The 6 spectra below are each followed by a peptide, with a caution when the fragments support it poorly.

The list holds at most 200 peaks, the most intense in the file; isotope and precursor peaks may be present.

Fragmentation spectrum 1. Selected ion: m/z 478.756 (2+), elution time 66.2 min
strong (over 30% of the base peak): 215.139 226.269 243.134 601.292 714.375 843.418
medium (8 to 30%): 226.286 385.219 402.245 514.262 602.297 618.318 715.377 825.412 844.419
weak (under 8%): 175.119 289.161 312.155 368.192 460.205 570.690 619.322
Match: no reliable match
Observed mass: 955.497 Da

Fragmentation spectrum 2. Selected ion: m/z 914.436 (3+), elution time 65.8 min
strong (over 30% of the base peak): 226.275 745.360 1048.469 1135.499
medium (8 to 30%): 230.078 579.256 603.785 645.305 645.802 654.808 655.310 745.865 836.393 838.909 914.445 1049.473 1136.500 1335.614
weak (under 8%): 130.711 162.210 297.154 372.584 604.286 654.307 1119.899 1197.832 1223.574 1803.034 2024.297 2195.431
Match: NN(+0.98)LVGHHGYVNTVTVSPDGSLC(+57.02)ASGGK - about even, 50%; else N(+0.98)NLVGHHGYVNTVTVSPDGSLC(+57.02)ASGGK - less likely, 30%; else NNLVGHHGYVN(+0.98)TVTVSPDGSLC(+57.02)ASGGK - less likely, 5%
Too few site-determining ions to place the modification firmly.
From protein: Small ribosomal subunit protein RACK1 (GBLP, P25387) | Residues: 188-214 | Observed mass: 2740.286 Da
Labelled peaks, assuming the first: b14-H2O²⁺ at 745.36 | y12 at 1135.50 | y11 at 1048.47 | b14-H2O²⁺ isotope at 745.87 | y11 isotope at 1049.47 | b12-H2O²⁺ at 645.31 | b12-H2O²⁺ isotope at 645.80 | b11²⁺ at 603.79 | y9 at 836.39 | y14 at 1335.61 | y12 isotope at 1136.50 | y6 at 579.26 | b2 at 230.08 | b16-NH3²⁺ at 838.91 | b12²⁺ at 654.31 | b11²⁺ isotope at 604.29

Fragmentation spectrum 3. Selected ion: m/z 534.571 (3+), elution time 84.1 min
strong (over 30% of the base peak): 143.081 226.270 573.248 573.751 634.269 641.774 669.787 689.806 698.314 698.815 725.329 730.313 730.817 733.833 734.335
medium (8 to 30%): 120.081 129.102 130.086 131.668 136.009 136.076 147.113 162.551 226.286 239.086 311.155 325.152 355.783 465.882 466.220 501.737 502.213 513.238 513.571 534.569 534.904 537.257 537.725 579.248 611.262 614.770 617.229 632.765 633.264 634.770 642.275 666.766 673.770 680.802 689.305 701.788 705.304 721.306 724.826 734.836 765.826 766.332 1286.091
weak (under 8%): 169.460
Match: AALLNQYFADM(+15.99)YK + a calcium ion in place of two protons (+37.947 Da) (site open) - about even, 40%
Observed mass: 1600.691 Da
Labelled peaks: y11-CH4SO²⁺ at 698.31 | y11-CH4SO²⁺ isotope at 698.82 | y12-CH4SO²⁺ at 733.83 | y12-CH4SO²⁺ isotope at 734.34 | y10-CH4SO²⁺ at 641.77 | y11²⁺ at 730.31 | b2 at 143.08 | y11²⁺ isotope at 730.82 | imm(Y) at 136.08 | y1-H2O at 129.10 | y1-NH3 at 130.09 | y10²⁺ at 673.77 | prec-CH4SO³⁺ isotope at 513.57 | prec³⁺ at 534.57 | prec-CH4SO³⁺ at 513.24 | y10-CH4SO²⁺ isotope at 642.28 | y11-H2O²⁺ at 721.31 | y12-CH4SO²⁺ 2nd isotope at 734.84 | y12²⁺ at 765.83 | imm(F) at 120.08 | y9²⁺ at 617.23 | prec³⁺ isotope at 534.90 | y1 at 147.11

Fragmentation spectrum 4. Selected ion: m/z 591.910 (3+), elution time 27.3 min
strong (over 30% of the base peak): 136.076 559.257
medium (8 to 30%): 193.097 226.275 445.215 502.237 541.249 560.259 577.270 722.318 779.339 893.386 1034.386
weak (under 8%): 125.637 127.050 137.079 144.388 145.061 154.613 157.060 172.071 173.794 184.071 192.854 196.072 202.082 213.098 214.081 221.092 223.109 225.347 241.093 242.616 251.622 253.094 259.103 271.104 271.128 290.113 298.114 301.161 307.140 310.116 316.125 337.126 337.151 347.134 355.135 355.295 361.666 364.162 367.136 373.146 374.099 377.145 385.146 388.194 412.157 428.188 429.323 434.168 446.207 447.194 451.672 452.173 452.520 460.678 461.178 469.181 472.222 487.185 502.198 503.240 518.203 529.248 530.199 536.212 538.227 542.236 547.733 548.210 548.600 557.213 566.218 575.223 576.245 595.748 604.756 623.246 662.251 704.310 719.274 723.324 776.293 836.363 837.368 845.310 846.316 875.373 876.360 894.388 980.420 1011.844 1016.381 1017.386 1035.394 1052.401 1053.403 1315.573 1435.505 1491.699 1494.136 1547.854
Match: GGSGGSYGGGGSGGGYGGGSGS(-18.01)R - more likely than not, 70%; else GGSGGSYGGGGSGGGYGGGS(-18.01)GSR - less likely, 15%
Too few site-determining ions to place the modification firmly.
From protein: Keratin, type I cytoskeletal 9 (KRT9, P35527) | Residues: 491-513 | Observed mass: 1772.708 Da
Labelled peaks, assuming the first: y7 at 559.26 | imm(Y) at 136.08 | y6 at 502.24 | y7 isotope at 560.26 | y11 at 893.39 | internal YG-CO at 193.10 | y8 at 722.32 | b15-H2O at 1034.39 | y5 at 445.22 | y9 at 779.34 | y7-H2O at 541.25 | b3 at 202.08 | b3-H2O at 184.07 | y16²⁺ at 604.76 | b5-H2O at 298.11 | b6-H2O at 385.15 | y5²⁺ at 223.11 | b15 at 1052.40 | b4-H2O at 241.09 | y10 at 836.36 | b7-H2O at 548.21 | b11-H2O at 776.29 | y6²⁺ at 251.62 | internal YG at 221.09 | imm(Y) isotope at 137.08 | y6 isotope at 503.24 | b5 at 316.13 | b15 isotope at 1053.40 | y4 at 388.19 | b9-H2O at 662.25 | y6-H2O²⁺ at 242.62 | b4 at 259.10 | y7-H2O²⁺ at 271.13 | y12 at 980.42 | internal GS at 145.06 | y11-NH3 at 876.36 | y11 isotope at 894.39 | y15²⁺ at 576.25 | internal GGG at 172.07 | y8 isotope at 723.32 | y14²⁺ at 547.73 | internal GS(-18.01) at 127.05 | y3 at 301.16 | y5-NH3 at 428.19 | y10 isotope at 837.37 | y8²⁺ at 361.67 | internal GSGS(-18.01) at 271.10 | b15-H2O isotope at 1035.39 | y16-H2O²⁺ at 595.75 | y11-H2O at 875.37 | b8 at 623.25 | b7 at 566.22 | y7-NH3 at 542.24 | a7 at 538.23 | internal SGS(-18.01)-H2O at 196.07 | y8-H2O at 704.31 | b10-H2O at 719.27 | y11²⁺ at 447.19 | internal SGS(-18.01) at 214.08

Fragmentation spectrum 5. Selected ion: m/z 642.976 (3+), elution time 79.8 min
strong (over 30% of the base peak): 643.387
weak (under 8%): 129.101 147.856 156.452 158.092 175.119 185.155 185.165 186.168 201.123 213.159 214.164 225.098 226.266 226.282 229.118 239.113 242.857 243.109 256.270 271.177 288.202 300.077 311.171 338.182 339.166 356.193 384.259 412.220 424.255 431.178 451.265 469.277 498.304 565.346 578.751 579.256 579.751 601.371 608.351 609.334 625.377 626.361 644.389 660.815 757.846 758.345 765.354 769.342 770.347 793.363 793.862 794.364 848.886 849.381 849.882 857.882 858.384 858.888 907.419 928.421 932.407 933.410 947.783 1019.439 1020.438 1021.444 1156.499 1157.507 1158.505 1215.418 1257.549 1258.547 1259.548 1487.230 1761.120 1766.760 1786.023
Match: LVEAGSLTHSYPFC(+57.02)W(+3.99)R - highly likely, 85%
From protein: isoleucine--tRNA ligase (CHLRE_16g651750v5, A8J9F3) | Residues: 410-425 | Observed mass: 1925.906 Da | Residues the ladder does not order: G5-L7, P12-W15
Labelled peaks: y1 at 175.12 | a2 at 185.17 | y5 at 769.34 | y7 at 1019.44 | y14²⁺ isotope at 858.38 | y14²⁺ at 857.88 | y5 isotope at 770.35 | y14-H2O²⁺ at 848.89 | b2 at 213.16 | y8 at 1156.50 | y7 isotope at 1020.44 | y13²⁺ at 793.36 | y6 at 932.41 | y12²⁺ at 757.85 | y14-H2O²⁺ isotope at 849.38 | y13²⁺ isotope at 793.86 | y8 isotope at 1157.51 | y13²⁺ 2nd isotope at 794.36 | y8²⁺ isotope at 579.26 | y9 at 1257.55 | y14-H2O²⁺ 2nd isotope at 849.88 | y1-NH3 at 158.09 | y9 isotope at 1258.55 | y7 2nd isotope at 1021.44 | y8 2nd isotope at 1158.51 | y8²⁺ at 578.75 | y6 isotope at 933.41 | y14²⁺ 2nd isotope at 858.89 | y12²⁺ isotope at 758.35 | y15²⁺ at 907.42 | a2 isotope at 186.17 | y9 2nd isotope at 1259.55 | b2 isotope at 214.16

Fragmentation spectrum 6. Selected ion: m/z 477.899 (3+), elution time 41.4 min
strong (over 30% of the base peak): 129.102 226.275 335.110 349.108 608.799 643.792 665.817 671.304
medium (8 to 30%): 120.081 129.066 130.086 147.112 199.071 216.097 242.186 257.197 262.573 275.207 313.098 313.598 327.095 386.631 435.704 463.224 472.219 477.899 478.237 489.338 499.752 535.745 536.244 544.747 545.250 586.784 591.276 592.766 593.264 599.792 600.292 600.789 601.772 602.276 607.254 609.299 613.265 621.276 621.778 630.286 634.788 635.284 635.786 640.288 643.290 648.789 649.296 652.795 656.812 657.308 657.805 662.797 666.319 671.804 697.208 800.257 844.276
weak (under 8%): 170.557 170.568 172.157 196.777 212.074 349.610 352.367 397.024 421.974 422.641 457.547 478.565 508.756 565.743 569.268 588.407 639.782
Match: TNAENEFVTIKK plus a potassium ion in place of a proton (+37.956 Da), site not determined - highly likely, 90%
From protein: Keratin, type II cytoskeletal 1 (KRT1, P04264) | Residues: 278-289 | Observed mass: 1430.675 Da
Labelled peaks: y1-H2O at 129.10 | y11²⁺ at 665.82 | y10²⁺ at 608.80 | y4 at 489.34 | y11-NH3²⁺ at 657.31 | y10²⁺ isotope at 609.30 | y11²⁺ isotope at 666.32 | y10-NH3²⁺ at 600.29 | y1-NH3 at 130.09 | imm(F) at 120.08 | y11-H2O²⁺ at 656.81 | y10-H2O²⁺ at 599.79 | y2 at 275.21 | y1 at 147.11 | b11²⁺ at 643.29 | b2 at 216.10 | b7 at 844.28 | b6 at 697.21 | y10-NH3²⁺ isotope at 600.79 | prec³⁺ isotope at 478.24 | y11-NH3²⁺ isotope at 657.81 | b11-NH3²⁺ at 634.79 | y8-H2O²⁺ at 499.75 | y2-H2O at 257.20 | prec-NH3³⁺ at 472.22 | b11-NH3²⁺ isotope at 635.28 | b11-NH3²⁺ 2nd isotope at 635.79 | prec³⁺ at 477.90 | b2-NH3 at 199.07 | y8²⁺ at 508.76 | y5 at 588.41

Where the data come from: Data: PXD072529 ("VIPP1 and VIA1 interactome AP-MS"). Organisms in this study: Synechocystis sp. PCC 6803 and Chlamydomonas reinhardtii. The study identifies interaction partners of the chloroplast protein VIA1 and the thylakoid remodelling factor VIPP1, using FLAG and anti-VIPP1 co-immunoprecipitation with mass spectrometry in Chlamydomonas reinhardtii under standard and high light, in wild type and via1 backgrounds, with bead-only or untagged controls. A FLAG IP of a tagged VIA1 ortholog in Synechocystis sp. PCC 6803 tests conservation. For digestion, trypsin was used. The method of fragmentation was HCD.